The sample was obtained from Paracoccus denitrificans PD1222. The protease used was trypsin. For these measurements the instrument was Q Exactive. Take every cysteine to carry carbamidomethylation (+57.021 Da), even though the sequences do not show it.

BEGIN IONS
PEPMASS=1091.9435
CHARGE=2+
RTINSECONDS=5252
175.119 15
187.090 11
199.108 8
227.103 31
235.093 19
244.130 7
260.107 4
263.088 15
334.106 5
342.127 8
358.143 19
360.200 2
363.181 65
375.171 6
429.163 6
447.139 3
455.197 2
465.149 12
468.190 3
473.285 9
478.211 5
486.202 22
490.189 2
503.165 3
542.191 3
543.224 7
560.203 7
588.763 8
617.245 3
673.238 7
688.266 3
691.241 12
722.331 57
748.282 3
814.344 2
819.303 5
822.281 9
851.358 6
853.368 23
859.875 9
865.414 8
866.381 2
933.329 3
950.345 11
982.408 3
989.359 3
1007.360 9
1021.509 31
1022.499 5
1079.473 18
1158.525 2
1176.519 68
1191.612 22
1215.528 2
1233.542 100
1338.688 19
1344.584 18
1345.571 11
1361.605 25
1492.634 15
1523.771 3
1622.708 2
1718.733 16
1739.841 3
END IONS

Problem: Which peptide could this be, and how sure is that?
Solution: MMSDPEMQGPPEMPFDGMR
Chance of being right: 0.99

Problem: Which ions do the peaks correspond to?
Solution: y1 +R (175.12) | y3 +GM (363.18) | y4 +D (478.21) | y6 +PF (722.33) | y7 +M (853.37) | y8 +E (982.41) | y9 +P (1079.47) | y10 +P (1176.52) | y10^2 (588.76) | y11 +G (1233.54) | y12 +Q (1361.61) | y13 +M (1492.63) | y15 +PE (1718.73) | y15^2 (859.88) | b2 +MM (263.09) | b4 +SD (465.15) | b6 +PE (691.24) | b7 +M (822.28) | b8 +Q (950.35) | b9 +G (1007.36) | y10-18 (1158.53) | y11-18 (1215.53) | y12-17 (1344.58) | y15-17^2 (851.36) | b4-18 (447.14) | b6-18 (673.24) | b8-17 (933.33) | b9-18 (989.36) | a2 (235.09) | internal PE-28 (199.11) | internal PE (227.10) | internal MQ (260.11) | internal MSD (334.11) | internal DPE (342.13) | internal PEM (358.14) | internal SDPE (429.16) | internal PPEM (455.20) | internal PEMQ (486.20) | internal PEMQG (543.22)

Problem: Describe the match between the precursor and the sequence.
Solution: Theoretical m/z 1091.9404; mass error +2.9 ppm.

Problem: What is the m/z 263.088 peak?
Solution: m/z 263.088 is b2: the first 2 residues (MM), charge 1+.

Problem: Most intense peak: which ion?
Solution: m/z 1233.542: y11, the last 11 residues (GPPEMPFDGMR), charge 1+.